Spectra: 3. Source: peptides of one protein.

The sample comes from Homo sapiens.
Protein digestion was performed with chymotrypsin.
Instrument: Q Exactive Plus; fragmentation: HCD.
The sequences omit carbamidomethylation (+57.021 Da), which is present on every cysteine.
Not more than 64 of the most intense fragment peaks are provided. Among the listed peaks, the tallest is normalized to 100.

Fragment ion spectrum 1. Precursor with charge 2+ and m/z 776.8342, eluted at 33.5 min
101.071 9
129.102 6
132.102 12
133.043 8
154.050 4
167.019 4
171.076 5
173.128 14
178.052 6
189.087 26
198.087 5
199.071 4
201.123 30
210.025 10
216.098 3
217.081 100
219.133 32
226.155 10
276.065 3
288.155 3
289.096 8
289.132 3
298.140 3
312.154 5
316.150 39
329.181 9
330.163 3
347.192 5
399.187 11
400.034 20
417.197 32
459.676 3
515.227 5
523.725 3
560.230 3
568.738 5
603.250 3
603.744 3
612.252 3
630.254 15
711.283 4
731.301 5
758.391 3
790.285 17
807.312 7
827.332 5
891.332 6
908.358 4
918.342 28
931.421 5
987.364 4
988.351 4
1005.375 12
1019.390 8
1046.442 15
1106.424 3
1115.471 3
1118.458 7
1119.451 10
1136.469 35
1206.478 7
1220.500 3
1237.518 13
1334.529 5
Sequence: SEVTPKCEDCQSL
Match confidence: 99%
Ions assigned:
Q immonium 101.071
y1 132.102
C(cam) immonium 133.043
a2 189.087
QS-H2O internal 198.087
b2-H2O 199.071
y2-H2O 201.123
QS internal 216.098
b2 217.081
y2 219.133
PK internal 226.155
DC internal 276.065
a3 288.155
CQ internal 289.096
KC internal 289.132
b3-H2O 298.140
b3 316.150
y3-H2O 329.181
y3-NH3 330.163
y3 347.192
b4-H2O 399.187
b4 417.197
PKCE internal 515.227
b9++ 523.725
y9-NH3++ 560.230
y9++ 568.738
b10++ 603.744
PKCED internal 630.254
b12++ 711.283
PKCEDC internal 790.285
b8 931.421
b9 1046.442
y9-H2O 1118.458
y9-NH3 1119.451
y9 1136.469
b10 1206.478
y10-NH3 1220.500
y10 1237.518
b11 1334.529

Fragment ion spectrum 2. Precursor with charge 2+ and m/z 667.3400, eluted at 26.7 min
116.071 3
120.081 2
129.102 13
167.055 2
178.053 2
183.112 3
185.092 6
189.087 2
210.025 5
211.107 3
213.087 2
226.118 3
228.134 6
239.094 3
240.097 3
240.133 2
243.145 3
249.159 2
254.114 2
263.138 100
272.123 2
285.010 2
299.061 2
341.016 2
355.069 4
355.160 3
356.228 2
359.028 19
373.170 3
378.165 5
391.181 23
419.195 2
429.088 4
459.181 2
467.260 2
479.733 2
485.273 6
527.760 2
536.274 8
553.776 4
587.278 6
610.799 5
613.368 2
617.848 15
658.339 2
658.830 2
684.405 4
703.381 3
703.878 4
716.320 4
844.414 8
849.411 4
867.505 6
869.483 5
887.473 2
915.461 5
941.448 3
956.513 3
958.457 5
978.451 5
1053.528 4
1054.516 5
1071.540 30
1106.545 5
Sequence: INKEKAGQSDPF
Match confidence: 99%
Ions assigned:
F immonium 120.081
DP-CO internal 185.092
b2-NH3 211.107
DP internal 213.087
b2 228.134
NK internal 243.145
y2 263.138
b3 356.228
y3 378.165
b4-H2O 467.260
b4 485.273
b10-NH3++ 527.760
b10++ 536.274
y10++ 553.776
y11++ 610.799
b5 613.368
prec-H2O++ 658.339
prec-NH3++ 658.830
b6 684.405
y8 849.411
b8 869.483
b9 956.513
y9 978.451
b10-H2O 1053.528
b10-NH3 1054.516
b10 1071.540
y10 1106.545

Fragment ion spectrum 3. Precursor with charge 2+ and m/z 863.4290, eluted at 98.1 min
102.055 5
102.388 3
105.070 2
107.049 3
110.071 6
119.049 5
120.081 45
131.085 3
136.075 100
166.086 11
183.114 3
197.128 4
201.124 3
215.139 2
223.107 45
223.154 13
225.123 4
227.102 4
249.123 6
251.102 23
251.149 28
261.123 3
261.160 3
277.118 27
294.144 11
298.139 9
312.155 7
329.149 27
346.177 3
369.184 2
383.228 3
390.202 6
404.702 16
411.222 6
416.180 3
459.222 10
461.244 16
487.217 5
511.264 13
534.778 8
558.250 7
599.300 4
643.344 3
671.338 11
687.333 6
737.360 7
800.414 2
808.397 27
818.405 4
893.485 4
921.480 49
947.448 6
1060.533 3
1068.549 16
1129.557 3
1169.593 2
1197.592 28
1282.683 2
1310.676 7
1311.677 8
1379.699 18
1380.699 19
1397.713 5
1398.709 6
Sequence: HLPYPEAIFEISYF
Match confidence: 99%
Ions assigned:
E immonium 102.055
H immonium 110.071
F immonium 120.081
Y immonium 136.075
y1 166.086
IS-H2O internal 183.114
IS internal 201.124
SY-CO internal 223.107
a2 223.154
PE internal 227.102
FE-CO internal 249.123
SY internal 251.102
b2 251.149
PY internal 261.123
IF internal 261.160
FE internal 277.118
PEA internal 298.139
y2 329.149
IFE internal 390.202
b7++ 404.702
PEAI internal 411.222
y3 416.180
b8++ 461.244
PYPE internal 487.217
b4 511.264
b9++ 534.778
b10++ 599.300
PYPEAI internal 671.338
PEAIFE internal 687.333
b6 737.360
b7 808.397
a8 893.485
b8 921.480
b9 1068.549
a10 1169.593
b10 1197.592
a11 1282.683
b11 1310.676
b11 M+1 1311.677
b12-H2O 1379.699
b12-H2O M+1 1380.699
b12 1397.713
b12 M+1 1398.709

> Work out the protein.
NAD-dependent protein deacetylase sirtuin-2 (SIRT2, Q8IXJ6).

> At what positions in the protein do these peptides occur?
HLPYPEAIFEISYF (111-124), SEVTPKCEDCQSL (215-227), INKEKAGQSDPF (285-296).

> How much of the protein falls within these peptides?
39/389 residues (10%).